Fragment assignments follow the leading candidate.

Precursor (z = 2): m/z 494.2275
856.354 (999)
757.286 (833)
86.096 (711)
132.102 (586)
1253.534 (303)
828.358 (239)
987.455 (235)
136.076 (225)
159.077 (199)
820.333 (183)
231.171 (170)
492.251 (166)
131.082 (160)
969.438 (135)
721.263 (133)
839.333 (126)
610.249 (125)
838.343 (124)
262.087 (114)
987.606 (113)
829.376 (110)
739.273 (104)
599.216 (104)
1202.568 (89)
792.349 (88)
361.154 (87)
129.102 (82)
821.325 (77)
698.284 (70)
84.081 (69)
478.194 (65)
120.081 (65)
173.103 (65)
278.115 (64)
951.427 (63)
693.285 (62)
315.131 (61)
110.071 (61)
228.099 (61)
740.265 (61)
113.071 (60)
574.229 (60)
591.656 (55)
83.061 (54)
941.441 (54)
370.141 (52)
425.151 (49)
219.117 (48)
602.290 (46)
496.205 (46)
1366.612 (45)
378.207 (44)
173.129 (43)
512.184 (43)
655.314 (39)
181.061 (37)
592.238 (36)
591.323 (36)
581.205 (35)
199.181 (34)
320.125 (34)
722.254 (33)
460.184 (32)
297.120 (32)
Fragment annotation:
y1 132.102
y2 231.171
y3 378.207
y4 492.251
y5 655.314
y7 829.376
b2 159.077
b5 496.205
b6 610.249
b7 757.286
b8 856.354
b3-H2O 228.099
b4-H2O 315.131
b5-H2O 478.194
b6-H2O 592.238
b7-CH4SO 693.285
b7-H2O 739.273
b7-NH3 740.265
b8-CH4SO 792.349
b8-H2O 838.343
b8-NH3 839.333
a2 131.082
a8 828.358
precursor 987.455
internal-NM[Oxidation] 262.087
internal-YN 278.115
internal-NM[Oxidation]V 361.154
internal-YNM[Oxidation] 425.151
internal-SYNM[Oxidation] 512.184
Imm-L/I 86.096
Imm-Y 136.076
Putative peptide: ASSSYNM[Oxidation]VI
Confidence: very high, 99%
Monoisotopic mass: 986.4379 Da; Share of listed intensity explained: 72%; Bonds covered: 6 of 8; Source protein: Guanine nucleotide-binding protein G(s) subunit alpha isoforms short (GNAS, P63092); Location: 249-257; Measured neutral mass: 986.440 Da

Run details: The biological source of the sample is Homo sapiens. The peptides went into the measurement without being digested by a protease. MS instrument: Orbitrap Fusion.